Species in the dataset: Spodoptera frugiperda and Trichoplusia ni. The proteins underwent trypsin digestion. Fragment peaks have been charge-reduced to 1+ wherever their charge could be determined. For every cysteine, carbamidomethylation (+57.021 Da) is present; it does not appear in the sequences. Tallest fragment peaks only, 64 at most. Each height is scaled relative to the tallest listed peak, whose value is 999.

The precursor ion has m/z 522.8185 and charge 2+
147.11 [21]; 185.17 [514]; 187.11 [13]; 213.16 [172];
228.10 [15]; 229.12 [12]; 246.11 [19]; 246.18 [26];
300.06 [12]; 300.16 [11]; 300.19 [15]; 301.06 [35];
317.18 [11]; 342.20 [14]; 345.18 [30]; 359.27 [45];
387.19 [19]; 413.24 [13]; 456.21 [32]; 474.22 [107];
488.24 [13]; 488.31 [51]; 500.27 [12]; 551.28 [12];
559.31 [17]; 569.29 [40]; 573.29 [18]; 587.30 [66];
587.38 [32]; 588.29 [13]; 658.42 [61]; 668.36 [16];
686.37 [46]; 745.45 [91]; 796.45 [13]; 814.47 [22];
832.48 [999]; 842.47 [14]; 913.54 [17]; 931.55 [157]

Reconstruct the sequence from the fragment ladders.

The precursor ion (m/z 522.8185, charge 2+) has a neutral mass of 1043.622 Da.

y series, C-terminal end first, starting from the mass of water plus a proton (19.018):
y1 147.11: +128.09 = K
y2 246.18: +99.07 = V
y3 359.27: +113.09 = L/I
y4 488.31: +129.04 = E
y5 587.38: +99.07 = V
y6 658.42: +71.04 = A
y7 745.45: +87.03 = S
y8 832.48: +87.03 = S
y9 931.55: +99.07 = V
What remains between the final y ion and the whole peptide (MH+)? 113.08 = L/I

The b-ion series, read from the N-terminus, with a start of 1.007 (one proton):
b2 213.16: +212.15 = tentatively L/I + V, order unknown
b3 300.19: +87.03 = S
b 686.37: +386.18 = a gap, not read here
From the final b ion to the whole peptide (MH+ minus water): 340.25 = a gap, not read here

The matched sequence, IVSSAVEIVK, has a theoretical mass of 1043.623 Da. Telling L from I takes more than these masses.

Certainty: 99%
What each peak is: [(832.48, "y_8"), (185.17, "a_2"), (213.16, "b_2"), (931.55, "y_9"), (745.45, "y_7"), (658.42, "y_6"), (488.31, "y_4"), (686.37, "b_7"), (359.27, "y_3"), (587.38, "y_5"), (345.18, "int VSSA"), (246.18, "y_2"), (814.47, "y_8-H2O"), (147.11, "y_1"), (387.19, "int SAVE"), (246.11, "int SSA"), (913.54, "y_9-H2O"), (668.36, "b_7-H2O"), (228.10, "int SSA-H2O"), (300.19, "b_3"), (342.20, "int VEI"), (413.24, "int AVEI"), (187.11, "int VS"), (229.12, "int VE"), (300.16, "int AVE")]